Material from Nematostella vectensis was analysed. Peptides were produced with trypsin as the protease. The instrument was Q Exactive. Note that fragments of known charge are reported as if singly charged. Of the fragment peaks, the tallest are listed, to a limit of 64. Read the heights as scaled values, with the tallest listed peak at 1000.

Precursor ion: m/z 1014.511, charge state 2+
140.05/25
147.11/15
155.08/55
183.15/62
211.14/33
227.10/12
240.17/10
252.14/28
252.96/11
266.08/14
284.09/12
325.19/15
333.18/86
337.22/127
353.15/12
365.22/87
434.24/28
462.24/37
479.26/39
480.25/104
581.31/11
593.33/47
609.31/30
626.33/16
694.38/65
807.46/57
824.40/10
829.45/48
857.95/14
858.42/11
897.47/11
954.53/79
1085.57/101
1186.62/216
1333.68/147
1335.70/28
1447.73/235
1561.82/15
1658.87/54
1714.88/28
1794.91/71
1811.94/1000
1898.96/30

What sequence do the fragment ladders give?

The precursor at m/z 1014.511 with charge 2+ has a neutral mass of 2027.007 Da.

The y ions, taken from the C-terminus, build up from water plus a proton (19.018):
y1 147.11: +128.09 = K
y 333.18: +186.07 = possibly W, or A + D, or E + G (order not shown)
y 480.25: +147.07 = F
y 593.33: +113.08 = L/I
y 694.38: +101.05 = T
y 807.46: +113.08 = L/I
y 954.53: +147.07 = F
y 1085.57: +131.04 = M
y 1186.62: +101.05 = T
y 1333.68: +147.06 = F
y 1447.73: +114.05 = N
y 1714.88: +267.15 = an unread stretch
y 1811.94: +97.06 = P
y 1898.96: +87.02 = S
Whole peptide (MH+) minus the last y ion: 129.05 = E

Sequence with mass gaps: ESP[267.15 Da]NFTMFLTLF[186.07 Da]K. L = Leu or Ile.

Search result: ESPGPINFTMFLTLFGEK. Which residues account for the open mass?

Gap 267.15 -> GPI (267.158)
Gap 186.07 -> GE (186.064)
Its calculated mass is 2027.007 Da, and the precursor gives 2027.007.

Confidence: near certain, 99%
Fragment assignments:
1811.94	y(16)
1447.73	y(12)
1186.62	y(10)
1333.68	y(11)
480.25	y(4)
1085.57	y(9)
365.22	int(PGPI)
333.18	y(3)
954.53	y(8)
1794.91	y(16)-NH3
694.38	y(6)
183.15	int(PI-CO)
807.46	y(7)
155.08	int(PG)
593.33	y(5)
479.26	int(PGPIN)
462.24	y(4)-H2O
211.14	int(PI)
1898.96	y(17)
1714.88	y(15)
252.14	int(PGP)
626.33	int(PGPINF)
147.11	y(1)
325.19	int(PIN)
857.95	y(15)^2+
353.15	b(4)-H2O
897.47	y(16)-H2O^2+
824.40	b(8)-H2O